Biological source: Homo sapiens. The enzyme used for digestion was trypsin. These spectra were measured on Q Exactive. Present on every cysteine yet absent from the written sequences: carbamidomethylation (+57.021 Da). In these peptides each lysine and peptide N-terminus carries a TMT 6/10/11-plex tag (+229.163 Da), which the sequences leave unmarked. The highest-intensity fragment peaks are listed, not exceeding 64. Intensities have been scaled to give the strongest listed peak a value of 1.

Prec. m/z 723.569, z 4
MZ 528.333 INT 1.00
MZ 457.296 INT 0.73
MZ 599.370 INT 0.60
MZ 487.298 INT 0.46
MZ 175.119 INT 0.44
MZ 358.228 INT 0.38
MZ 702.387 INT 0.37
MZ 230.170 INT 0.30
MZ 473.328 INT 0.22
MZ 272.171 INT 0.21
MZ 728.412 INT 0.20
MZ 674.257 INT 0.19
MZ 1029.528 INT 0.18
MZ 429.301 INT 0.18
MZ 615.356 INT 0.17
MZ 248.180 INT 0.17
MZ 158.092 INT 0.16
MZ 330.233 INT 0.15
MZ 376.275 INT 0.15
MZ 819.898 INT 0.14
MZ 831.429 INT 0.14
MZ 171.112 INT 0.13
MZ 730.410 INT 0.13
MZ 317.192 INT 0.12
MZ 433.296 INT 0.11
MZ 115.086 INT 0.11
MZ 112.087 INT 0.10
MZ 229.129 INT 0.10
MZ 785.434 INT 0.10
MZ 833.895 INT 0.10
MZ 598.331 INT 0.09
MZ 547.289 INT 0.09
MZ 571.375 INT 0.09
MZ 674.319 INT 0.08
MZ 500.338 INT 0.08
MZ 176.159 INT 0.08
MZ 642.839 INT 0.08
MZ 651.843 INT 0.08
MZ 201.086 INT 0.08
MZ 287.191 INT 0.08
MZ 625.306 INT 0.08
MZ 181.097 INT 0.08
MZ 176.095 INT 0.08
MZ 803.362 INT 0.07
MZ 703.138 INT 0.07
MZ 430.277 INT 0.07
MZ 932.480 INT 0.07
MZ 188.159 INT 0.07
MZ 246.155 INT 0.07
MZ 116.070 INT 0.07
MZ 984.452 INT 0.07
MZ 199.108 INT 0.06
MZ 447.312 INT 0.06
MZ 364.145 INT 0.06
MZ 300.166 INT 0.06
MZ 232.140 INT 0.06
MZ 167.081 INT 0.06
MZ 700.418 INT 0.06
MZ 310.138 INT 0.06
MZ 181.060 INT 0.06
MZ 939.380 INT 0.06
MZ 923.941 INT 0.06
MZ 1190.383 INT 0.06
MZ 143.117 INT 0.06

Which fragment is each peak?
175.119 (y1) | 246.155 (y2) | 317.192 (y3) | 430.277 (y4) | 487.298 (y5) | 615.356 (y6) | 702.387 (y7) | 831.429 (y8) | 932.480 (y9) | 1029.528 (y10) | 287.191 (b1) | 358.228 (b2) | 457.296 (b3) | 528.333 (b4) | 599.370 (b5) | 728.412 (b6) | 785.434 (b7) | 158.092 (y1-NH3) | 229.129 (y2-NH3) | 300.166 (y3-NH3) | 598.331 (y6-NH3) | 330.233 (a2) | 429.301 (a3) | 500.338 (a4) | 571.375 (a5) | 700.418 (a6) | 143.117 (internal AV-CO) | 171.112 (internal AV) | 181.097 (internal PT-H2O) | 199.108 (internal PT) | 201.086 (internal AE) | 112.087 (Imm-R-NH3) | 230.170 (intact tag)

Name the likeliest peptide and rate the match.
GAVAAEGAS(ph)DT(ph)EREEPTESQGLAAR 0.98

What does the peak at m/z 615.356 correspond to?
mz=615.356; ion=y6; description=the last 6 residues (QGLAAR), charge 1+

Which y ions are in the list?
y1, y2, y3, y4, y5, y6, y7, y8, y9 and y10.

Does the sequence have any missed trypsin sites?
1 missed: after R13.